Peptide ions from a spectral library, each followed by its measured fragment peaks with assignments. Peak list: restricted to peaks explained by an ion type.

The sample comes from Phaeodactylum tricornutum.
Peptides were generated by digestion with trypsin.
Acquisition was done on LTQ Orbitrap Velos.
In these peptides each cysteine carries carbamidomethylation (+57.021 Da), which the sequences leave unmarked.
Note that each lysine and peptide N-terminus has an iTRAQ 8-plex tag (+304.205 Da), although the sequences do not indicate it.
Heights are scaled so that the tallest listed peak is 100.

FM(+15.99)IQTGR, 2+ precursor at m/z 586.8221
101.071 <8.7> = Q immonium
112.087 <29.1> = R-17 immonium
158.092 <43.1> = y1-17
175.118 <100.0> = y1
215.110 <13.0> = y2-17
232.139 <21.3> = y2
316.160 <26.0> = y3-17
333.187 <21.7> = y3
424.282 <42.7> = a1
444.223 <16.2> = y4-17
452.277 <51.5> = b1
461.247 <23.5> = y4
554.820 <38.8> = precursor-64^2
557.305 <17.2> = y5-17
574.331 <26.4> = y5
657.367 <46.3> = y6-64
Certainty: 99%

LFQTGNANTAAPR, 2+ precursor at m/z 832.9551
101.071 <5.9> = Q immonium
112.087 <9.6> = R-17 immonium
158.091 <6.8> = y1-17
175.119 <22.7> = y1
216.098 <7.9> = int NT
255.145 <53.2> = y2-17
272.172 <32.7> = y2
276.135 <5.8> = int FQ
326.182 <14.8> = y3-17
343.208 <16.6> = y3
390.299 <24.5> = a1
414.246 <15.7> = y4
418.294 <100.0> = b1
515.292 <9.7> = y5
537.367 <11.6> = a2
565.361 <24.5> = b2
612.311 <8.9> = y6-17
629.339 <12.5> = y6
693.419 <16.3> = b3
700.374 <12.6> = y7
797.388 <7.1> = y8-17
814.415 <8.5> = y8
871.439 <33.0> = y9
965.528 <8.8> = b6
972.487 <43.4> = y10
1036.580 <5.4> = b7
1082.529 <6.0> = y11-18
1083.515 <13.9> = y11-17
1100.543 <40.1> = y11
1230.595 <9.8> = y12-17
1247.610 <93.0> = y12
Certainty: 99%